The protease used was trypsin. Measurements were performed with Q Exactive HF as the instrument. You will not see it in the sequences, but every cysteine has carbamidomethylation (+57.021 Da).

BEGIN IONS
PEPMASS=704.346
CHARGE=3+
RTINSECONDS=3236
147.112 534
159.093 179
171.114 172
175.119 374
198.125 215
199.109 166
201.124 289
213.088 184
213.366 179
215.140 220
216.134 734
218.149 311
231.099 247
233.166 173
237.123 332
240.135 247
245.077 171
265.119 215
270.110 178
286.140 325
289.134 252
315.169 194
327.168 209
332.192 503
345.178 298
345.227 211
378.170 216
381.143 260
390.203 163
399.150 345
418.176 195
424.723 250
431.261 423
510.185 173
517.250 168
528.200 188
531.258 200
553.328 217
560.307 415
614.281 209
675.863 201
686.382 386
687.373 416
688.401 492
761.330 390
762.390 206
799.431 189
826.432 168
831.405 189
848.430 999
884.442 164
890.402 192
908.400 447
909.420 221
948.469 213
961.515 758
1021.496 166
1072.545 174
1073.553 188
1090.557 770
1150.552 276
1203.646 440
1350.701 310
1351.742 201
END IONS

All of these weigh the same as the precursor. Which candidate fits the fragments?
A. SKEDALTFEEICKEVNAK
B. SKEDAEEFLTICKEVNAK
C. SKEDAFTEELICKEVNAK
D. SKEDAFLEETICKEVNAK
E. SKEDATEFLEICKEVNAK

Select E (SKEDATEFLEICKEVNAK).

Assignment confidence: 0.99
Ion assignments: 848.430 y7 | 1090.557 y9 | 961.515 y8 | 216.134 b2 | 147.112 y1 | 332.192 y3 | 688.401 y6 | 908.400 b8 | 1203.646 y10 | 431.261 y4 | 560.307 y5 | 761.330 b7 | 218.149 y2 | 1350.701 y11 | 345.178 b3 | 201.124 y2-NH3 | 289.134 int(CK) | 424.723 y7²⁺ | 231.099 int(TE) | 198.125 b2-H2O | 948.469 y16²⁺ | 327.168 b3-H2O | 614.281 b6-H2O | 675.863 y11²⁺ | 531.258 int(EICK) | 418.176 int(CKE) | 315.169 y3-NH3 | 890.402 b8-H2O | 831.405 y7-NH3 | 1073.553 y9-H2O+i | 213.088 int(TE-H2O) | 1072.545 y9-H2O | 245.077 int(ED) | 826.432 y14²⁺ | 199.109 b2-NH3 | 1021.496 b9 | 390.203 int(EFL)